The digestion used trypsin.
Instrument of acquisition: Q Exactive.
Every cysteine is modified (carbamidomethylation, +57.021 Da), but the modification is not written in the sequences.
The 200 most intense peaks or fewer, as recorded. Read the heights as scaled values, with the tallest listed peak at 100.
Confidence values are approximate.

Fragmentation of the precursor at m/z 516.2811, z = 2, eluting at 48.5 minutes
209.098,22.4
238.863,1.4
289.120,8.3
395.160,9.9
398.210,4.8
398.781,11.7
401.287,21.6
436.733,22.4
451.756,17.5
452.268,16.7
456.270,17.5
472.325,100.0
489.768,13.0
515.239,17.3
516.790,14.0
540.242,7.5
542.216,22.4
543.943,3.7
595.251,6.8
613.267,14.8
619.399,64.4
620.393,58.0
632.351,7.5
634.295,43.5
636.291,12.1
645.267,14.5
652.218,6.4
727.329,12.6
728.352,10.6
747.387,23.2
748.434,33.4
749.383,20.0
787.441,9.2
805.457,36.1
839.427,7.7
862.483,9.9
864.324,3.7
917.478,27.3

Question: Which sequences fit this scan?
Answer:
1. EPGEFALLR [0.99]

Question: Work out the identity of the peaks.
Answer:
* 401.29 = y3
* 472.33 = y4
* 619.40 = y5
* 748.43 = y6
* 805.46 = y7
* 451.76 = y8^2+
* 787.44 = y7-18
* 395.16 = b4-18
* 613.27 = b6-18
* 839.43 = b8-18

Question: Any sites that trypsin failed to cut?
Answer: There are none.

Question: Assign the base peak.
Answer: The annotation at m/z 472.325 is y4, which stands for the last 4 residues (ALLR), charge 1+.

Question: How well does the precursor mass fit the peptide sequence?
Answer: Calc. m/z 516.2796, error +2.8 ppm.

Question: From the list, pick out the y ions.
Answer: y3, y4, y5, y6, y7 and y8.